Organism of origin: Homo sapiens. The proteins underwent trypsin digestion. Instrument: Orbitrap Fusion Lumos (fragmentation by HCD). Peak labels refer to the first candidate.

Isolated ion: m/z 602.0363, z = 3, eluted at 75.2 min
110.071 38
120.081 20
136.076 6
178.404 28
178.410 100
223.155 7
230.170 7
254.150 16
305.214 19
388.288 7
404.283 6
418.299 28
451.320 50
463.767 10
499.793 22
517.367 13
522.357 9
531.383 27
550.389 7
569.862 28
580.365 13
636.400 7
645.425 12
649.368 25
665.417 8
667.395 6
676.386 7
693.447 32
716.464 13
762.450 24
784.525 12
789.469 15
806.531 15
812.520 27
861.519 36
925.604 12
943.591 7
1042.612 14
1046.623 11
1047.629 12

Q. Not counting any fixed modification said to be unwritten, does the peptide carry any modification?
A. Yes. Modification entry: a TMTpro tag on the N-terminus and a TMTpro tag on K11.

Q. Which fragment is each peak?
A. y1 at 451.32 | y2 at 580.37 | y3 at 693.45 | y4 at 806.53 | y5 at 943.59 | b4 at 649.37 | b5 at 762.45 | b6 at 861.52 | b7(2+) at 499.79 | y7-NH3(2+) at 569.86 | immonium H at 110.07 | intact tag at 305.21

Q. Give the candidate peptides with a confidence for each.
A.
1. [+304.2071]-GMGVIVHIIEK[+304.2071] (firm)

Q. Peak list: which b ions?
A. b4, b5, b6 and b7.

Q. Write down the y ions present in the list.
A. y1, y2, y3, y4 and y5.